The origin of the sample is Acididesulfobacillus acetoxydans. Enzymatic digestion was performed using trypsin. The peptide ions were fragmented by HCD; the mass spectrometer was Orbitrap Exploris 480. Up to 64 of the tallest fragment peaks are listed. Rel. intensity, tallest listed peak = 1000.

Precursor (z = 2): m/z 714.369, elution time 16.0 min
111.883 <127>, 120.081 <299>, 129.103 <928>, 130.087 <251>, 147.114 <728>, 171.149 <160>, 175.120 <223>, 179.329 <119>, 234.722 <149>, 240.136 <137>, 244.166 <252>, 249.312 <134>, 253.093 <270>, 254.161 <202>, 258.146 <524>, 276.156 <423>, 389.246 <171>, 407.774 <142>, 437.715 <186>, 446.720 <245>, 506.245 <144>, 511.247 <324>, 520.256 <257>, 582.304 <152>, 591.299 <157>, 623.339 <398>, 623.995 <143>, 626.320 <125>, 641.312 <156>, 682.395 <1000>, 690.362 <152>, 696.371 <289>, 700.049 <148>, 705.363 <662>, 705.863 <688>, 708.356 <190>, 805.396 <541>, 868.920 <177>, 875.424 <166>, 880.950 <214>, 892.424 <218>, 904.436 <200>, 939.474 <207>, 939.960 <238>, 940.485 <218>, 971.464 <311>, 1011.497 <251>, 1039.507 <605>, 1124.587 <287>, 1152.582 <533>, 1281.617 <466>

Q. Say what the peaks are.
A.
| m/z | ion |
|---|---|
| 147.11 | y1+ |
| 276.16 | y2+ |
| 389.25 | y3+ |
| 623.34 | y5+ |
| 254.16 | b2+ |
| 591.30 | b5+ |
| 690.36 | b6+ |
| 805.40 | b7+ |
| 892.42 | b8+ |
| 446.72 | b8++ |
| 1039.51 | b9+ |
| 520.26 | b9++ |
| 1152.58 | b10+ |
| 1281.62 | b11+ |
| 641.31 | b11++ |
| 129.10 | y1-H2O+ |
| 130.09 | y1-NH3+ |
| 258.15 | y2-H2O+ |
| 437.72 | b8-H2O++ |
| 511.25 | b9-H2O++ |
| 1011.50 | a9+ |
| 1124.59 | a10+ |
| 705.36 | p-H2O++ |
| 705.86 | p-NH3++ |
| 120.08 | Imm-F |

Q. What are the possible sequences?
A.
#1 RPHAEVDSFLEK (confident)

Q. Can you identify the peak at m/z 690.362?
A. The m/z 690.362 peak is b6+, meaning the first 6 residues (RPHAEV), charge 1+.